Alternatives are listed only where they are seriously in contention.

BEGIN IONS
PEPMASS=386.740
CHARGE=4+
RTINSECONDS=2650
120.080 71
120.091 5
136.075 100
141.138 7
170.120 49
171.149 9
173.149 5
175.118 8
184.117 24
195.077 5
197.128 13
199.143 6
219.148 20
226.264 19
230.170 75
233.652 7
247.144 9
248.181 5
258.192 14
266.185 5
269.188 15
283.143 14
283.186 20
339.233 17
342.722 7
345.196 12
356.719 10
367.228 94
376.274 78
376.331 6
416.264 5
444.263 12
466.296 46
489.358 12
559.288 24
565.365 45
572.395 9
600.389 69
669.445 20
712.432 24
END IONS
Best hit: (tmt)-HVVFYPT(-h2o)LK(tmt) (probable)
Monoisotopic mass: 1542.9328 Da
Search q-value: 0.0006
Protein match: Chitinase domain-containing protein 1 (CHID1, Q9BWS9)
Taxon: Homo sapiens
Precursor neutral mass: 1542.931 Da
Residues whose order the peaks leave open: none
What each peak is: imm(Y) = 136.075, b1 = 367.228, y1 = 376.274, whole tag = 230.170, imm(F) = 120.080, b2 = 466.296, b3 = 565.365, b1^2 = 184.117, b4 = 712.432, y4 = 669.445, b3^2 = 283.186, internal-VF-28 = 219.148, a1 = 339.233, internal-T(-h2o)L = 197.128, y2 = 489.358, b4^2 = 356.719, y3 = 572.395, internal-VF = 247.144, internal-VV-28 = 171.149, b2^2 = 233.652, internal-VV = 199.143

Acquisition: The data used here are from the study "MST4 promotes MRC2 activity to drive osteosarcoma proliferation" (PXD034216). Species of origin: Homo sapiens. The sample: strain: SaOS-2; material: osteosarcoma cells; tmt mix: MST4 overexpression and empty vector control, three replicates each. The enzyme used for digestion was trypsin. Peptides were fragmented with HCD and the spectra were recorded on Orbitrap Fusion.